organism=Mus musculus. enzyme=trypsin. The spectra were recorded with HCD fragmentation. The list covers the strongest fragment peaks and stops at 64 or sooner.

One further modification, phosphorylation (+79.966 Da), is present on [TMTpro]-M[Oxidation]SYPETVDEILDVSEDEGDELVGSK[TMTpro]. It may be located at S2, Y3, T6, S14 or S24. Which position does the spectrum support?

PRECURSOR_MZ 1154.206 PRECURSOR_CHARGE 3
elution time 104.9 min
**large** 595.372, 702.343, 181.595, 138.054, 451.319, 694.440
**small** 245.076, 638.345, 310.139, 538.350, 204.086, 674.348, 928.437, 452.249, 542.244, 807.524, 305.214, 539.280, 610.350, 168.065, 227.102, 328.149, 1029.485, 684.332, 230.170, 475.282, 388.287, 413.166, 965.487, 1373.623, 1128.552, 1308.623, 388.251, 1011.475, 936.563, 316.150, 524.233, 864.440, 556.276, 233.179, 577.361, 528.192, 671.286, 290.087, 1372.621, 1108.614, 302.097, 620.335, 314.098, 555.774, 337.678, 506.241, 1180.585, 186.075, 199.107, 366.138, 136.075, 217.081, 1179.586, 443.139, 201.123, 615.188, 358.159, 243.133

The modification resides on S14; written in full, [TMTpro]-M[Oxidation]SYPETVDEILDVS[Phospho]EDEGDELVGSK[TMTpro]. S14 accounts for b6 at 1029.485, b7 at 1128.552 and b9 at 1372.621, which T6 cannot do. Fits S14, not S24: y2 at 538.350, y3 at 595.372 and y4 at 694.440. Supporting ion data: b3 at 702.343, b5 at 928.437 and b6 at 1029.485. Fit: S14, not Y3.

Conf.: near certain, 99%
Peak assignments: 451.32 is y1, 538.35 is y2, 595.37 is y3, 694.44 is y4, 807.52 is y5, 936.56 is y6, 1108.61 is y8, 452.25 is b1, 539.28 is b2, 702.34 is b3, 928.44 is b5, 1029.49 is b6, 1128.55 is b7, 1372.62 is b9, 577.36 is y3-H2O, 475.28 is b2-CH4SO, 638.35 is b3-CH4SO, 684.33 is b3-H2O, 864.44 is b5-CH4SO, 965.49 is b6-CH4SO, 1011.48 is b6-H2O, 1179.59 is b8-CH4SO, 1308.62 is b9-CH4SO, 674.35 is a3, 199.11 is internal PE-CO, 201.12 is internal TV, 217.08 is internal DE-CO, 227.10 is internal PE, 243.13 is internal EI, 245.08 is internal DE, 302.10 is internal DEG, 310.14 is internal PET-H2O, 316.15 is internal TVD, 328.15 is internal PET, 358.16 is internal DEI, 542.24 is internal PETVD, 671.29 is internal PETVDE, 136.08 is imm(Y), 305.21 is cleaved tag, 1180.59 is b8-CH4SO+i, 1373.62 is b9+i